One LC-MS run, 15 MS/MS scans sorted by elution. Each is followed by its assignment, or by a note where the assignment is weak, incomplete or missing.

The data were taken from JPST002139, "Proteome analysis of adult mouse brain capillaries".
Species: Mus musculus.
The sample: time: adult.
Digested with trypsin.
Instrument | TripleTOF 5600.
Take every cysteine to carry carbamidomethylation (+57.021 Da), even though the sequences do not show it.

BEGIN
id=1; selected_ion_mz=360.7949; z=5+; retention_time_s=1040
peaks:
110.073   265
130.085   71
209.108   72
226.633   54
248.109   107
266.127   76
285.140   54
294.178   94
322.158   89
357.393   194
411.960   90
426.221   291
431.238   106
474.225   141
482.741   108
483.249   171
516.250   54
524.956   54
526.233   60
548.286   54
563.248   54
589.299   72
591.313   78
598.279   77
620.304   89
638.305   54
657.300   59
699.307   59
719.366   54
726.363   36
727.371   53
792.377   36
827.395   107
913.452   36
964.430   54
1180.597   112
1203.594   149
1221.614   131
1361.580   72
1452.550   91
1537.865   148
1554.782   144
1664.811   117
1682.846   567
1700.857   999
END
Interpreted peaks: 294.178 = y2; 431.238 = y3; 589.299 = y5; 726.363 = y6; 827.395 = y7; 482.741 = y8^2+; 322.158 = y8^3+; 1221.614 = y11; 1700.857 = y16; 130.085 = y1-NH3; 474.225 = y8-NH3^2+; 1203.594 = y11-H2O; 1554.782 = y14-H2O; 1682.846 = y16-H2O; 719.366 = b8-H2O; 357.393 = prec-NH3^5+; 110.073 = imm(H)
Call: VGAHTLGTVHTHSAHFK, probability 0.90
Backbone bonds with an ion: 8 of 16; Taxon: Mus musculus; Order not shown by the fragments: G2-L6, G7-V9, S13-A14, F16-K17

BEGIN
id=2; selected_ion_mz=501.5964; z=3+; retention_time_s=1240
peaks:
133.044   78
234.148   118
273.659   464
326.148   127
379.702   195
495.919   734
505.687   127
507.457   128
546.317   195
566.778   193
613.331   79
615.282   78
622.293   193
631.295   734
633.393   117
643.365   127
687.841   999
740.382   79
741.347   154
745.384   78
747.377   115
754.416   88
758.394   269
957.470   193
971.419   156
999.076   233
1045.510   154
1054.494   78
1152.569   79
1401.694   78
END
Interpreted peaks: 546.317 = y5; 273.659 = y5^2+; 758.394 = y7; 379.702 = y7^2+; 566.778 = y10^2+; 631.295 = y11^2+; 687.841 = y12^2+; 745.384 = b6; 957.470 = b8; 740.382 = y7-H2O; 622.293 = y11-H2O^2+; 615.282 = b5-NH3; 495.919 = prec-NH3^3+; 133.044 = imm(C(cam))
Call: KLECTLPDGTGRR, probability 0.90
Backbone bonds with an ion: 5 of 12; Order not shown by the fragments: C4-L6, P7-D8, G9-R13

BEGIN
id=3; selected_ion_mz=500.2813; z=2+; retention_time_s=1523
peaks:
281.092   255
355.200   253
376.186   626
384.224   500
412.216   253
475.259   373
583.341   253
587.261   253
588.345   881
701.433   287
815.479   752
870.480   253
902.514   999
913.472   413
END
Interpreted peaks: 475.259 = y4; 588.345 = y5; 701.433 = y6; 815.479 = y7; 902.514 = y8; 412.216 = b4; 384.224 = a4
Call: PSNILVNSR, probability 0.90
Backbone bonds with an ion: 5 of 8; Order not shown by the fragments: V6-R9

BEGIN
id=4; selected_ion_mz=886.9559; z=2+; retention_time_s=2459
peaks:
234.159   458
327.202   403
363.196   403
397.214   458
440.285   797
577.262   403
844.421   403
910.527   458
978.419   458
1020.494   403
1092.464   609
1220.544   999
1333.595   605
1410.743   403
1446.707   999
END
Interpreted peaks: 978.419 = y9; 1092.464 = y10; 1220.544 = y11; 1446.707 = y13; 327.202 = b4; 440.285 = b5; 1410.743 = b14
Call: AAALLLQNDTNADVESK, probability 0.90
Backbone bonds with an ion: 6 of 16; Taxon: Mus musculus; Order not shown by the fragments: A1-L4, D9-V14, E15-K17

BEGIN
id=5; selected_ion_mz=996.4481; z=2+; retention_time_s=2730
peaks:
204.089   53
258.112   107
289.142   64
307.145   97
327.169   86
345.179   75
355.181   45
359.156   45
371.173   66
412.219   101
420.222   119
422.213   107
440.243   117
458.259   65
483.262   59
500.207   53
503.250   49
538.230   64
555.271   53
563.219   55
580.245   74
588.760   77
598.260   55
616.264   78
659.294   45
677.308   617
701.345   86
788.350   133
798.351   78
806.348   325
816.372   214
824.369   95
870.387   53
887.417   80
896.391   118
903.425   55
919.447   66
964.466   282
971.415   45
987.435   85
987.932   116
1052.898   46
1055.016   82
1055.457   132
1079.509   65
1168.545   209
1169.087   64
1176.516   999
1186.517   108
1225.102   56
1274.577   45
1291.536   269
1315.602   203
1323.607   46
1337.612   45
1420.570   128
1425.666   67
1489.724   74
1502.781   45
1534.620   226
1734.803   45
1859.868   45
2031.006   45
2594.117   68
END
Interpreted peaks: 307.145 = y2; 420.222 = y3; 677.308 = y5; 806.348 = y6; 919.447 = y7; 1176.516 = y9; 588.760 = y9^2+; 1291.536 = y10; 1420.570 = y11; 1534.620 = y12; 824.369 = y13^2+; 896.391 = y15^2+; 345.179 = b4; 458.259 = b5; 701.345 = b7; 816.372 = b8; 1315.602 = b12; 788.350 = y6-H2O; 580.245 = y9-NH3^2+; 327.169 = b4-H2O; 440.243 = b5-H2O; 555.271 = b6-NH3; 798.351 = b8-H2O; 1055.457 = b10-H2O; 1168.545 = b11-H2O; 987.435 = prec-H2O^2+; 987.932 = prec-NH3^2+; 371.173 = internal-PCI
Call: TVGSLNEDPCIEPCLCK, probability 0.99
Backbone bonds with an ion: 11 of 16; Taxon: Mus musculus; Order not shown by the fragments: T1-V2, G3-S4, P9-C10, P13-C14, C16-K17

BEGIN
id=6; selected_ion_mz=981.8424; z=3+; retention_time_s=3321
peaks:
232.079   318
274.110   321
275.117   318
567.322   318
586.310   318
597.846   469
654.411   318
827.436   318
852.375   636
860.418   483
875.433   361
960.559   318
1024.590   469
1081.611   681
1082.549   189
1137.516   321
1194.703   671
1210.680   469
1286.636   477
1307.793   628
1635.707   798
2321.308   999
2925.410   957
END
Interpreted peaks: 1024.590 = y9; 1081.611 = y10; 1194.703 = y11; 597.846 = y11^2+; 1307.793 = y12; 2321.308 = y21; 1210.680 = y22^2+; 232.079 = b2; 852.375 = b7; 875.433 = b15^2+; 1286.636 = b23^2+
Call: CAYEVTQANGKWEVLIGSTHILTPQK, probability 0.90
Backbone bonds with an ion: 9 of 25; Taxon: Mus musculus; Order not shown by the fragments: C1-A2, Y3-E4, T6-Q7, A8-V14, S18-T23, P24-K26

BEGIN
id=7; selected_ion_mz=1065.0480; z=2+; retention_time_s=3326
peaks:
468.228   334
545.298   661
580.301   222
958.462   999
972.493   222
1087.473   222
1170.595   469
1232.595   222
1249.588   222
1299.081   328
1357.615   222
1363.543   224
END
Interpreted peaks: 545.298 = y5; 958.462 = b10; 1170.595 = b12
Call: GRISVGSDADLVIWDPDSVK, probability 0.60

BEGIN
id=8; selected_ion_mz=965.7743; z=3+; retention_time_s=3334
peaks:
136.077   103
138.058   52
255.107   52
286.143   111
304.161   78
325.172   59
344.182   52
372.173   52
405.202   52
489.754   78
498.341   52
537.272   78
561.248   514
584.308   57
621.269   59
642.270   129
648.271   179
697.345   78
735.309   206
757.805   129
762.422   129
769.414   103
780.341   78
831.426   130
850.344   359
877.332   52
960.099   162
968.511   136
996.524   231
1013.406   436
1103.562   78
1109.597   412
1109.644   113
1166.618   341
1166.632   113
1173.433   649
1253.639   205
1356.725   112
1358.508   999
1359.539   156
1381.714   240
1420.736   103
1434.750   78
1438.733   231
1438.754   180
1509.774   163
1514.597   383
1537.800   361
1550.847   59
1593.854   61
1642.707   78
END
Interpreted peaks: 304.161 = y2; 561.248 = y4; 648.271 = y5; 735.309 = y6; 850.344 = y7; 1013.406 = y8; 1173.433 = y9; 1358.508 = y11; 1514.597 = y13; 757.805 = y13^2+; 762.422 = b6; 996.524 = b8; 1109.597 = b9; 1166.618 = b10; 1253.639 = b11; 1381.714 = b12; 1438.733 = b13; 1537.800 = b14; 769.414 = b14^2+; 831.426 = b7-H2O; 489.754 = b8-H2O^2+; 1420.736 = b13-H2O; 960.099 = prec-NH3^3+; 136.077 = imm(Y)
Call: RLDLTYSFLGSQGVGQCYDSSPCER, probability 0.99
Backbone bonds with an ion: 15 of 24; Taxon: Mus musculus; Order not shown by the fragments: R1-Y6, S7-F8, G15-Q16, P22-C23, E24-R25

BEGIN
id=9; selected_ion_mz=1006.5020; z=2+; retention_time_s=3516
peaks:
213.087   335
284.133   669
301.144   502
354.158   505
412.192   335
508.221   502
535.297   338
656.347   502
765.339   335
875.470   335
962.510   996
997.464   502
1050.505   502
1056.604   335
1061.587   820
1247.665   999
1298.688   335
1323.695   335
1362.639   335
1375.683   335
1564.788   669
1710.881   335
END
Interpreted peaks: 875.470 = y7; 962.510 = y8; 1061.587 = y9; 1247.665 = y10; 213.087 = b2; 765.339 = b7; 1050.505 = b9; 1564.788 = b14; 1710.881 = y14-H2O
Call: DPAQPQQWVSSQVLLCR, probability 0.90
Backbone bonds with an ion: 6 of 16; Taxon: Mus musculus; Order not shown by the fragments: D1-P2, A3-Q7, S11-L14, L15-R17

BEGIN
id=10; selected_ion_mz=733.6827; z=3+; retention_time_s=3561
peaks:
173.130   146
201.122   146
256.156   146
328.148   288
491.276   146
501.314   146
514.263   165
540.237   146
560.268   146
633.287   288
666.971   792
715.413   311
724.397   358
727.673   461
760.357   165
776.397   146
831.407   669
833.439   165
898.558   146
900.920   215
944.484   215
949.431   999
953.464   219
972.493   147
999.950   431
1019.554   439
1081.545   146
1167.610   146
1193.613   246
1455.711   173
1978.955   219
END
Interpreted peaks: 760.357 = y6; 831.407 = y7; 944.484 = y8; 1081.545 = y9; 1455.711 = y12; 900.920 = y15^2+; 949.431 = y16^2+; 633.287 = y16^3+; 999.950 = y17^2+; 666.971 = y17^3+; 201.122 = b2; 173.130 = a2; 727.673 = prec-H2O^3+
Call: SLTPDDDVFQHLAYTYASR, probability 0.90
Backbone bonds with an ion: 8 of 18; Taxon: Mus musculus; Order not shown by the fragments: S1-L2, V8-Q10, Y14-R19

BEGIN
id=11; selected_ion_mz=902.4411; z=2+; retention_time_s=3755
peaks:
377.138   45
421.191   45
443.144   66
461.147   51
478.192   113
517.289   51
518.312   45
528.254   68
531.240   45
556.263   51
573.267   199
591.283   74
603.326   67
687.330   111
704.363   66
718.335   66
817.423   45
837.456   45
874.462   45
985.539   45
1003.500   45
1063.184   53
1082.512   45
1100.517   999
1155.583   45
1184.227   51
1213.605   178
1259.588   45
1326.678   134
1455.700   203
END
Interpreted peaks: 591.283 = y5; 704.363 = y6; 1100.517 = b10; 1213.605 = b11
Call: DVIEQYSAGHLDMLGR, probability 0.35; alternatively KCIEDVIHFAWEEK, probability 0.15

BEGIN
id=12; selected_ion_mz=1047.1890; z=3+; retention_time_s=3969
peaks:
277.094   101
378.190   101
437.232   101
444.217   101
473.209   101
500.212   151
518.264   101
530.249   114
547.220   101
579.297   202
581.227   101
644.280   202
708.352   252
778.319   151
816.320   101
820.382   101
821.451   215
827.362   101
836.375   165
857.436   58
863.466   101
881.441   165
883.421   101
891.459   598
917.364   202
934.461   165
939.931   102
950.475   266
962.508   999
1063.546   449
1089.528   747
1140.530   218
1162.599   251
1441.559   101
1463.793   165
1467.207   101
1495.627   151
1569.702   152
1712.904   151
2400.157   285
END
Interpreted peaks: 708.352 = y6; 821.451 = y7; 950.475 = y8; 1063.546 = y9; 1089.528 = y20^2+; 891.459 = b8; 962.508 = b9; 939.931 = b18^2+; 437.232 = b8-H2O^2+; 863.466 = a8
Call: NRGSVTYIAPPGNYDASDVVLELEFEGVK, probability 0.90
Backbone bonds with an ion: 7 of 28; Taxon: Mus musculus; Order not shown by the fragments: N1-I8, P10-D18, E24-K29

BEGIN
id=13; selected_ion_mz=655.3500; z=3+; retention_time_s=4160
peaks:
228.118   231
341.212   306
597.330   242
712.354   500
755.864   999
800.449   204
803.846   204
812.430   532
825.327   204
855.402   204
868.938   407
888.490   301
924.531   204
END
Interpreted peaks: 712.354 = y12^2+; 755.864 = y13^2+; 812.430 = y14^2+; 341.212 = b3
Call: IVQLSHVMDSHVSERVK, probability 0.60

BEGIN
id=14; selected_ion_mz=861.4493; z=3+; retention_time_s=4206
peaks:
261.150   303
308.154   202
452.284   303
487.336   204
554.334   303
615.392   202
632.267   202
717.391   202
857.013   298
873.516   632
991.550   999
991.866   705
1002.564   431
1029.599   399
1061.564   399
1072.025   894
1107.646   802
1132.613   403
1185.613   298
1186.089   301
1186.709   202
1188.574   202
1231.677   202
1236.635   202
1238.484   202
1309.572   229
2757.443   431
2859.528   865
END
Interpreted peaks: 873.516 = y9; 1061.564 = y11; 1132.613 = y12; 1231.677 = y13; 1072.025 = y21^2+; 1185.613 = y23^2+
Call: VLNLDYNPLGDHVAGMLAVAVASSR, probability 0.90
Backbone bonds with an ion: 6 of 24; Taxon: Mus musculus; Order not shown by the fragments: V1-L2, N3-L4, D5-H12, G15-M16, L17-R25

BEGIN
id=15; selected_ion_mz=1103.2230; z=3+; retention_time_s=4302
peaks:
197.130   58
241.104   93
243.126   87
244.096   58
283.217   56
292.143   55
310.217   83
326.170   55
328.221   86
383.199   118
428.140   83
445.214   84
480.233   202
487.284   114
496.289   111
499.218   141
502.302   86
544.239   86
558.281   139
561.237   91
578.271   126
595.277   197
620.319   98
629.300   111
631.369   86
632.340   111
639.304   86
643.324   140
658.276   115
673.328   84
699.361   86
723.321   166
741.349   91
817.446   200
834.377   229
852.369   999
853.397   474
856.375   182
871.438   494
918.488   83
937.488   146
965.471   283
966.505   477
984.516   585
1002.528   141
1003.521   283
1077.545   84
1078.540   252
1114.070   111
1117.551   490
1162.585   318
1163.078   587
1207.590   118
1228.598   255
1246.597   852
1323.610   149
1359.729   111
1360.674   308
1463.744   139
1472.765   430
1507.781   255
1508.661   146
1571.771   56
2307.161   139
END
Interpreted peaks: 631.369 = y5; 817.446 = y6; 1002.528 = y8; 1117.551 = y9; 1246.597 = y10; 1472.765 = y12; 1162.585 = y20^2+; 328.221 = b3; 871.438 = b8; 984.516 = b9; 1463.744 = b14; 1228.598 = y10-H2O; 197.130 = b2-H2O; 310.217 = b3-H2O; 966.505 = b9-H2O; 326.170 = internal-DLP; 595.277 = internal-PPGEVD; 1163.078 = y20^2+ isotope
Call: LTIIGEEDLPPGEVDQELIEDGQWEEILK, probability 0.90
Backbone bonds with an ion: 10 of 28; Taxon: Mus musculus; Order not shown by the fragments: L1-I3, I4-D8, P10-V14, D15-E17, G22-Q23, E25-K29